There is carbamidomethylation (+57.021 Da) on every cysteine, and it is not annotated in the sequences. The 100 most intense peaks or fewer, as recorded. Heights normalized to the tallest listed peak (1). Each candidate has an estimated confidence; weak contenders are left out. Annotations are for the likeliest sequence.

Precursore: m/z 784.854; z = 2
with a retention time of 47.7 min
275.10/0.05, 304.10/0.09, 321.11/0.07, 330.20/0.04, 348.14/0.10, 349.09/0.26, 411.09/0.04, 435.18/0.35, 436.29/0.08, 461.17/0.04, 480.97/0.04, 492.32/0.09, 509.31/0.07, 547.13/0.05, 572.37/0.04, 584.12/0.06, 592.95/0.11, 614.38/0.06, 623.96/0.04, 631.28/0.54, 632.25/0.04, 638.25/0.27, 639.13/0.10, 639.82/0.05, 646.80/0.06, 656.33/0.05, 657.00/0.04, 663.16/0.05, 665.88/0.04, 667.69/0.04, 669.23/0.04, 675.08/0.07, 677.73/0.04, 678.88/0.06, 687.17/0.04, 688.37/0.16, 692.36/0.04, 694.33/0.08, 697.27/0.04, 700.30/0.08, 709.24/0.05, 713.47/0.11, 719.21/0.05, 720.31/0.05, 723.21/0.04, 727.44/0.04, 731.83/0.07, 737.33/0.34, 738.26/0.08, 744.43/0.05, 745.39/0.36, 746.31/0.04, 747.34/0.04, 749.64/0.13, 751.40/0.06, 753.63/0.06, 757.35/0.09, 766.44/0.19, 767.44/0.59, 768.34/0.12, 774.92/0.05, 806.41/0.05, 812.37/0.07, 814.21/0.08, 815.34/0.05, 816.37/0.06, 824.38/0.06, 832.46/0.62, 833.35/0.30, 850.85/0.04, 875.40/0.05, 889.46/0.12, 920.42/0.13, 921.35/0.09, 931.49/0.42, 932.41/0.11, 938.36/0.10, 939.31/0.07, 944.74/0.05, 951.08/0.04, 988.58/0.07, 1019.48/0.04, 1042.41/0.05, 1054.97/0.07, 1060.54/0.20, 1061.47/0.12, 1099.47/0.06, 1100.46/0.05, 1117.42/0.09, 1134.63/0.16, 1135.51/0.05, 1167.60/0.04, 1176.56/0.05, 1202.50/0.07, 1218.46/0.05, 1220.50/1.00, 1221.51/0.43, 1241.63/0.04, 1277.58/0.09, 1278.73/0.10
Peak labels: none
Best match: no confident match

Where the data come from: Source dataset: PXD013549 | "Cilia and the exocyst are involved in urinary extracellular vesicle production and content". Taxon: Canis lupus familiaris. Conditions of this sample: strain: MDCK; material: extracellular vesicles from conditioned medium; medium: MEM with 5% exosome-depleted FBS; extract: ultracentrifugation pellet, tryptic digest. Protein cleavage by trypsin. The spectra were recorded on LTQ Orbitrap Elite. Fragment tolerance: 0.5 m/z.